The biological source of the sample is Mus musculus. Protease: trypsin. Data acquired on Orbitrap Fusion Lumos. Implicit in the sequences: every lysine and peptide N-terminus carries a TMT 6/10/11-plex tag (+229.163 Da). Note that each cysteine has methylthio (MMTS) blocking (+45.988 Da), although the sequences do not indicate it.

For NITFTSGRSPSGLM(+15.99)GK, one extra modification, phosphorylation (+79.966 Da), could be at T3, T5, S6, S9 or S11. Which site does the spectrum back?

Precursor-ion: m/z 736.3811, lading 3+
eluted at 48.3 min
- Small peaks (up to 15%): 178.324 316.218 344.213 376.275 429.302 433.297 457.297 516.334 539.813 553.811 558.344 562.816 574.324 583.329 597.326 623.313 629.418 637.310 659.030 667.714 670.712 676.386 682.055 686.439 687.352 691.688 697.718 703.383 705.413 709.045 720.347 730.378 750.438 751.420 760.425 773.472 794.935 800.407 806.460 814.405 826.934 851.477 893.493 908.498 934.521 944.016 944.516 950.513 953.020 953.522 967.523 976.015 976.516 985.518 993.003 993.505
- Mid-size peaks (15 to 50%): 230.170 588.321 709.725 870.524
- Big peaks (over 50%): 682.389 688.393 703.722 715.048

So it is S9: NITFTSGRS(+79.97)PSGLM(+15.99)GK. Agreement with b9++ at 637.310 and y7 at 934.521 is found for S9 but not for S11. The fragment evidence, b8++ at 553.811, b6 at 893.493 and b7 at 950.513, agrees with S9 but not with S6. S9, not T5, is consistent with b8++ at 553.811, b5 at 806.460 and b7 at 950.513.

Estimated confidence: confident, 99%
Fragment annotation:
715.048 parent-CH4SO+++
688.393 b4-NH3
703.722 parent-H3PO4+++
588.321 b9-H3PO4++
870.524 y7-CH4SO
230.170 tag ion
934.521 y7
676.386 y4-NH3
553.811 b8++
344.213 b1
730.378 parent-H2O+++
637.310 b9++
433.297 y2
516.334 y3-CH4SO
457.297 b2
686.439 y5-CH4SO
558.344 b3
806.460 b5
720.347 b11-H2O++
429.302 a2
750.438 y5
705.413 b4
950.513 b7
376.275 y1
316.218 a1
893.493 b6
629.418 y4-CH4SO
773.472 y6-CH4SO
826.934 y14-H3PO4++
814.405 b13++